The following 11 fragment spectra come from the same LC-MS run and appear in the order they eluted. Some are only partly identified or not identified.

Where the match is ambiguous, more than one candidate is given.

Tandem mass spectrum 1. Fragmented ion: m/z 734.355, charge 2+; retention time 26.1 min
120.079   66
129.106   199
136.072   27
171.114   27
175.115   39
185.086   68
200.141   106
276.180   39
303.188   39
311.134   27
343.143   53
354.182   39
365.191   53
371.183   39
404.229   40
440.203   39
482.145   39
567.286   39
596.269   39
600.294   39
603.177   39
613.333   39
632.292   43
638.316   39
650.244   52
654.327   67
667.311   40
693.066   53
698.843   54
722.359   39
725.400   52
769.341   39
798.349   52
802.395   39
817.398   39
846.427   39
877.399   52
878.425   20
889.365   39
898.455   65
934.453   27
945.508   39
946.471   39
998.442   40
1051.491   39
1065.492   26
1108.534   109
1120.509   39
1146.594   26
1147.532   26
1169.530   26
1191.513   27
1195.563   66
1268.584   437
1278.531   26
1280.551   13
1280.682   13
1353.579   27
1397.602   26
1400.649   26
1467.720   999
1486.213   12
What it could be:
- AKDMM(+15.99)DLLMEVR	25%
- AKDM(+15.99)MDLLMEVR	5%
- something else	70%
Fragment annotation (top candidate):
- 1467.720: prec
- 1268.584: y(10)
- 200.141: b(2)
- 698.843: y(11) 2+
- 934.453: b(8)
- 1065.492: b(9)

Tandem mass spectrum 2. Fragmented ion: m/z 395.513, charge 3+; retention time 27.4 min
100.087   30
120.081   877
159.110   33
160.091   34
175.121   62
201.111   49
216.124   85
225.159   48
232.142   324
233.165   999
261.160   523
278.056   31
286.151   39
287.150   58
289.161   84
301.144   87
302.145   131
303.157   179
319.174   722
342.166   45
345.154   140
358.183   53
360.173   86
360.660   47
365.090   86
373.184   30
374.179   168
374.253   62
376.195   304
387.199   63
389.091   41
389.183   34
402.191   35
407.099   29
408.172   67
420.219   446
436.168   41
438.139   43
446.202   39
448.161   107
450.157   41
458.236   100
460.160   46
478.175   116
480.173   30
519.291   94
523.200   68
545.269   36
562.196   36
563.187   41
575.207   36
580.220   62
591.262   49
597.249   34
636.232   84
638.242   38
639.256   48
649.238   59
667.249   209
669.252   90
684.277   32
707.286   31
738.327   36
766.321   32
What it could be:
- STEFDGTASGGR	30%
- something else	70%
Fragment annotation:
- 120.081: Imm-F
- 232.142: y(2)
- 376.195: y(4)
- 303.157: y(7) 2+
- 289.161: y(3)
- 175.121: y(1)
- 580.220: b(5)
- 358.183: y(4)-H2O
- 360.660: y(8) 2+

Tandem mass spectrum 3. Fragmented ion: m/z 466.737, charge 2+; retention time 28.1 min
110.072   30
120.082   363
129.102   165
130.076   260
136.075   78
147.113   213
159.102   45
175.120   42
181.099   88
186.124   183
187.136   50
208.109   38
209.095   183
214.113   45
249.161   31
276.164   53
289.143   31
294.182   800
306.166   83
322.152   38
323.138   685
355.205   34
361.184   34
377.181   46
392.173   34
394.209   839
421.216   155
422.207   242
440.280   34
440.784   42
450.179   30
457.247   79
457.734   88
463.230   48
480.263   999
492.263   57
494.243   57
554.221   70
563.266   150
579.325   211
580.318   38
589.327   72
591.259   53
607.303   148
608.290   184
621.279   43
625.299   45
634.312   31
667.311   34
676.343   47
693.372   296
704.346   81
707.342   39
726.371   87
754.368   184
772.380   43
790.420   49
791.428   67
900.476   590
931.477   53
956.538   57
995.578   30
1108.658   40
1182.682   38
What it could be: unidentified

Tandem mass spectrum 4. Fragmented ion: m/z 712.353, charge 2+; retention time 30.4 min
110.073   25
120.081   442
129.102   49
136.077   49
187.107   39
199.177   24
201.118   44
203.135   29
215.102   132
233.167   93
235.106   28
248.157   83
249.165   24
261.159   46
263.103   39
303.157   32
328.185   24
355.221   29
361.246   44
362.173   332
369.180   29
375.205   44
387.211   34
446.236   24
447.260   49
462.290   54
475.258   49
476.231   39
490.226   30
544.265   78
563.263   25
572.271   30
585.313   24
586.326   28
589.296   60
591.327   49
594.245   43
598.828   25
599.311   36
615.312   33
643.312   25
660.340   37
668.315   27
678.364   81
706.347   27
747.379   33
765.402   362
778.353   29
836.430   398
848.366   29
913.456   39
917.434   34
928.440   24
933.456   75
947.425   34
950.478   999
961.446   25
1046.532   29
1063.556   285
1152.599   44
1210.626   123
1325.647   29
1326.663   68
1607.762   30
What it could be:
- C(+57.02)TVNIMELTNTK	45%
- something else	55%
Fragment annotation:
- 836.430: y(7)
- 1063.556: y(9)
- 248.157: y(2)
- 933.456: a(8)
- 475.258: y(8) 2+
- 129.102: y(1)-H2O
- 1046.532: y(9)-NH3
- 848.366: b(7)
- 961.446: b(8)

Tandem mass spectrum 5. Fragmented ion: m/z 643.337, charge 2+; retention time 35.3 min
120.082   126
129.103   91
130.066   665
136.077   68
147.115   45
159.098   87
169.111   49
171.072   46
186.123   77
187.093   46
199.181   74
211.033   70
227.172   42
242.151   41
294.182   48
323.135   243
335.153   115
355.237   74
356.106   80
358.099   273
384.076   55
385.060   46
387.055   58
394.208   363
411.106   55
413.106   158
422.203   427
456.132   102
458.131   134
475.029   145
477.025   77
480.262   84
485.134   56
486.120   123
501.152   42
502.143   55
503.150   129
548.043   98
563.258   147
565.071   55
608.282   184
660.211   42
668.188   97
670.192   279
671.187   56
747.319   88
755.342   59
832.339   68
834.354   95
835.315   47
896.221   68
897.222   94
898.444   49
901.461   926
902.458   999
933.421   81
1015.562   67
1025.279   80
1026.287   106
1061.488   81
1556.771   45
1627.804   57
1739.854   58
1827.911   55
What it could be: none found

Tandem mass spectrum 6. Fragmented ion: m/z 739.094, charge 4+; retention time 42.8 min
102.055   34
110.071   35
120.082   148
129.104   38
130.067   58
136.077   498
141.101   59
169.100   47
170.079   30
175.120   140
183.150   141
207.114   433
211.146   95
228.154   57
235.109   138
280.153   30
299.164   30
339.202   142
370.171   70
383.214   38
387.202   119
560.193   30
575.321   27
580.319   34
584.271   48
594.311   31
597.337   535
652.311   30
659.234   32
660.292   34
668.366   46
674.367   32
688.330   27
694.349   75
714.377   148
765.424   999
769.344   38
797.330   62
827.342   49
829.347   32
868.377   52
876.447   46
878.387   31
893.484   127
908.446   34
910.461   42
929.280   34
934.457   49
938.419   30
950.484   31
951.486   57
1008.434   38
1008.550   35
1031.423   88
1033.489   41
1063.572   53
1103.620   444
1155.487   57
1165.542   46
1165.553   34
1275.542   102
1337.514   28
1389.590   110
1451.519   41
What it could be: not identified

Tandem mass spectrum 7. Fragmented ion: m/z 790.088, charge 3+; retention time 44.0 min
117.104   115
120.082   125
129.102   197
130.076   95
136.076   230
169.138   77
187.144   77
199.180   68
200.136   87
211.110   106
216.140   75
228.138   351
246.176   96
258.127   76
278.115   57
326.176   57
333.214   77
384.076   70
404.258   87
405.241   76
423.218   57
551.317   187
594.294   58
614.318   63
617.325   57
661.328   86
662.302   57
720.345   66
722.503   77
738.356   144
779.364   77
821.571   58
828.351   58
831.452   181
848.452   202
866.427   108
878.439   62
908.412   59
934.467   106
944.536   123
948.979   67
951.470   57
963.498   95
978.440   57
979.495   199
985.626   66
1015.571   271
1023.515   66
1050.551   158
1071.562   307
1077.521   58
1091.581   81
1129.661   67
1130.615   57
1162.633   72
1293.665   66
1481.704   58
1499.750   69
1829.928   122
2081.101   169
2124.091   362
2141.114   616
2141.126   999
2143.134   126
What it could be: no confident match

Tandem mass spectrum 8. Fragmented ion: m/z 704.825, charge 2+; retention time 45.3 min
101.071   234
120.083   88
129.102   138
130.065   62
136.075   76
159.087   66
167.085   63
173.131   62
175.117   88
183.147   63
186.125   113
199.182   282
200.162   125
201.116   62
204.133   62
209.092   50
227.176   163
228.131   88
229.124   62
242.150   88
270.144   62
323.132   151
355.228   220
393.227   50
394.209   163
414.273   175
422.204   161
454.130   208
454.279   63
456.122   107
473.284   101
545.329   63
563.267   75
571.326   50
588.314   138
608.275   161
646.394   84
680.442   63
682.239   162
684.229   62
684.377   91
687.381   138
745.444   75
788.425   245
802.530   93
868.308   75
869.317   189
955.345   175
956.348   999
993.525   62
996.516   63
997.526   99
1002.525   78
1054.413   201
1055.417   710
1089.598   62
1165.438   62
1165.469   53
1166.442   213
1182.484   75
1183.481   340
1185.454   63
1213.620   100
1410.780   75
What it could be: unknown

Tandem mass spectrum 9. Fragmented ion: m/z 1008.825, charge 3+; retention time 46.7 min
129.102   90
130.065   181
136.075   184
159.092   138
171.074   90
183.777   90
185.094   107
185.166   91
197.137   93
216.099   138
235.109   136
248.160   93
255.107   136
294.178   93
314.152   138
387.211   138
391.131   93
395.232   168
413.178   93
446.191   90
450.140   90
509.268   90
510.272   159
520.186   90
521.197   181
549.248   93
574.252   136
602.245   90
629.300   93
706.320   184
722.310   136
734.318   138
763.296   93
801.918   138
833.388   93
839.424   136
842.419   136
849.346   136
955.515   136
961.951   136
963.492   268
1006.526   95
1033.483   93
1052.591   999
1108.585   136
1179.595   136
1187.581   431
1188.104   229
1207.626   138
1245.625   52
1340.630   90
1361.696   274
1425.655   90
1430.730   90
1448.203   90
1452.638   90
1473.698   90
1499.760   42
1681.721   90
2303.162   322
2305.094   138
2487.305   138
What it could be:
- DGMSFLASC(+57.02)QNLVPRPWVIDDLDTFK	60%
- something else	40%
Fragment annotation:
- 1187.581: y(20) 2+
- 2303.162: y(19)
- 395.232: y(3)
- 159.092: Imm-W
- 2487.305: y(21)
- 722.310: b(7)
- 955.515: y(16)-H2O 2+
- 1108.585: y(18) 2+
- 294.178: y(2)
- 391.131: b(4)
- 129.102: y(1)-H2O
- 520.186: b(5)-H2O

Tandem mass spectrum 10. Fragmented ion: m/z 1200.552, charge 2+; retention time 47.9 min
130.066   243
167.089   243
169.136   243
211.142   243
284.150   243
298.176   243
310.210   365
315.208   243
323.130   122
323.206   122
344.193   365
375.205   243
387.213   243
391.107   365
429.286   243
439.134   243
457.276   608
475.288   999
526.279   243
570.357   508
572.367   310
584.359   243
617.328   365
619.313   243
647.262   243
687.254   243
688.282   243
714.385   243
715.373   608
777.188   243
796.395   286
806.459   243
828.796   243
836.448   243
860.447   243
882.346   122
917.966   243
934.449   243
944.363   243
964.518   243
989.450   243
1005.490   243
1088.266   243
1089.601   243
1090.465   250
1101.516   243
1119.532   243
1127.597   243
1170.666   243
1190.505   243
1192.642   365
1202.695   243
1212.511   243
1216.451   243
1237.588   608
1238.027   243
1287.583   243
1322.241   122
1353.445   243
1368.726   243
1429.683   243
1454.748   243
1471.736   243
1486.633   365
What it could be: none found

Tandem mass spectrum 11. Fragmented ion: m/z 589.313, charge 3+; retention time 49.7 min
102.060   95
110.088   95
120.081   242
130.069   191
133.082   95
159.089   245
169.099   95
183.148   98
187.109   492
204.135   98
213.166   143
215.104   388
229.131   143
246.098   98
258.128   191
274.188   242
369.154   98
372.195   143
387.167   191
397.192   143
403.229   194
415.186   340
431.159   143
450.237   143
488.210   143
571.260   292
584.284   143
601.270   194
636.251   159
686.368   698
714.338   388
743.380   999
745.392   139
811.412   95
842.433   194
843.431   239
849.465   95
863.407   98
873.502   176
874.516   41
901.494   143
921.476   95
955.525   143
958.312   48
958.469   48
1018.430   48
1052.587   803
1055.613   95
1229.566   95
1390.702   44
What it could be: unknown

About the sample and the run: The sample was prepared from Cucumis melo var. momordica. Experimental condition: material: phloem sap extracellular vesicles. Protease: trypsin. Note that the instrument was TripleTOF 5600.